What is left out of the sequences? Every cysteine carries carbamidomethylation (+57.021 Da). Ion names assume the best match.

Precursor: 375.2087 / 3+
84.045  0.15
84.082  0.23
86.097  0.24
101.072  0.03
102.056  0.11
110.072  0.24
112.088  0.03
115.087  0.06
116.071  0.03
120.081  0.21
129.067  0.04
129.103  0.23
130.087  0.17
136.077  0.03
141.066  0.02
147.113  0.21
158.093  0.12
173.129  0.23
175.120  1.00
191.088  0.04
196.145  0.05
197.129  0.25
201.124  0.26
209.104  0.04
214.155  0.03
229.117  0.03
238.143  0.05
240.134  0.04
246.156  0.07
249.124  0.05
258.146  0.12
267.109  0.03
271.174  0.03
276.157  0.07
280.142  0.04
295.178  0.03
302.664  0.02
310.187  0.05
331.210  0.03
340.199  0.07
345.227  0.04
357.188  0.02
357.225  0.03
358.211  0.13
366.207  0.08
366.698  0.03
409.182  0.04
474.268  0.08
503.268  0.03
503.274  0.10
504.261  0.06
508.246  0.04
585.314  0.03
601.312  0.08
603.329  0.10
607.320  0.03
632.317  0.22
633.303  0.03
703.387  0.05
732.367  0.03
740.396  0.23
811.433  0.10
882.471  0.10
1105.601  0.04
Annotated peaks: y1 (147.11), y2 (276.16), y6 (740.40), y7 (811.43), y8 (882.47), y1-H2O (129.10), y1-NH3 (130.09), y2-H2O (258.15), b3-H2O (295.18), b5-H2O (503.27), b5-NH3 (504.26), b6-H2O (632.32), b6-NH3 (633.30), b7-NH3 (732.37), a1 (101.07), a2 (214.16), int(AAH) (280.14), int(AAHE) (409.18), imm. E-H2O (84.05), imm. K-NH3 (84.08), imm. L/I (86.10), imm. E (102.06), imm. H (110.07)
First choice: QLAAHEVVEK
Probability: 99%
Molecular formula: C49H82N14O16
Calculated monoisotopic mass: 1122.6033 Da
Precursor mass error: +0.8 ppm
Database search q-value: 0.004
Residues whose order the peaks leave open: Q1-L2, H5-V8

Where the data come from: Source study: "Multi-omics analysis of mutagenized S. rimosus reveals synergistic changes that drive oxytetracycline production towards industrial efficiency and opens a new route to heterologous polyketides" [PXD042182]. Biological source: Streptomyces rimosus subsp. rimosus. Conditions of this sample: material: cells. Cleavage enzyme: trypsin. Instrument used: Q Exactive HF. Note that fragments of known charge are reported as if singly charged.